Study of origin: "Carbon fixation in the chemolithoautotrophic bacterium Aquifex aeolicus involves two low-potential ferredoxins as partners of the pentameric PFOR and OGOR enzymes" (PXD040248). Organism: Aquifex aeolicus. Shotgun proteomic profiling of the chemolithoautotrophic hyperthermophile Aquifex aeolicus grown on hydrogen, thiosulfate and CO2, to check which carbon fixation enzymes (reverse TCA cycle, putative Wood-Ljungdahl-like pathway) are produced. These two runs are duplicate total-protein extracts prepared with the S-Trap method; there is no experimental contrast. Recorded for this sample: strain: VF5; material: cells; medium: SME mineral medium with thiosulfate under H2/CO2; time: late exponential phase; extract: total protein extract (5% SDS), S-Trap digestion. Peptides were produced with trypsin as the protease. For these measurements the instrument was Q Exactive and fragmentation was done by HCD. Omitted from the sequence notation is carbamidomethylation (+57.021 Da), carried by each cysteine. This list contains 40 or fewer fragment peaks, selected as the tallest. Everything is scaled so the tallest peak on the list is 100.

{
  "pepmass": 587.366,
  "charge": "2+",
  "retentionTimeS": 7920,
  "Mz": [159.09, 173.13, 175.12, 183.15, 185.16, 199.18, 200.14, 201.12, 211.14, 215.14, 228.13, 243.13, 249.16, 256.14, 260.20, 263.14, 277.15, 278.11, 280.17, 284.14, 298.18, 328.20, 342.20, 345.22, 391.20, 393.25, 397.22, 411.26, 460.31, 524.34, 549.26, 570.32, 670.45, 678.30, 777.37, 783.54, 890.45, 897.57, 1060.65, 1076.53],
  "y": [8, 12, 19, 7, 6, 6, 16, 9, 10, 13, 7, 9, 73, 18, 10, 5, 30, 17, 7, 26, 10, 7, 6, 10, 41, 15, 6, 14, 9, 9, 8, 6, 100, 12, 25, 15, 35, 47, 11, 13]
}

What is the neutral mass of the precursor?
Computed: 1172.717 Da. Method: (m/z − 1.00728) × 2.

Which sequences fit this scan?
#1 LYNIPLSILK (99%)

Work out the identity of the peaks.
173.13 -> LS-CO internal | 183.15 -> IP-CO internal | 200.14 -> NI-CO internal | 201.12 -> LS internal | 211.14 -> IP internal | 228.13 -> NI internal | 249.16 -> a2 | 260.20 -> y2 | 277.15 -> b2 | 278.11 -> YN internal | 280.17 -> PLS-H2O internal | 298.18 -> PLS internal | 391.20 -> b3 | 411.26 -> IPLS internal | 460.31 -> y4 | 524.34 -> PLSIL internal | 670.45 -> y6 | 783.54 -> y7 | 897.57 -> y8 | 1060.65 -> y9

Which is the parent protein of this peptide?
Uncharacterized protein aq_1201 (aq_1201, O67257), residues 71 to 80.

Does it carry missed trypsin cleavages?
Zero.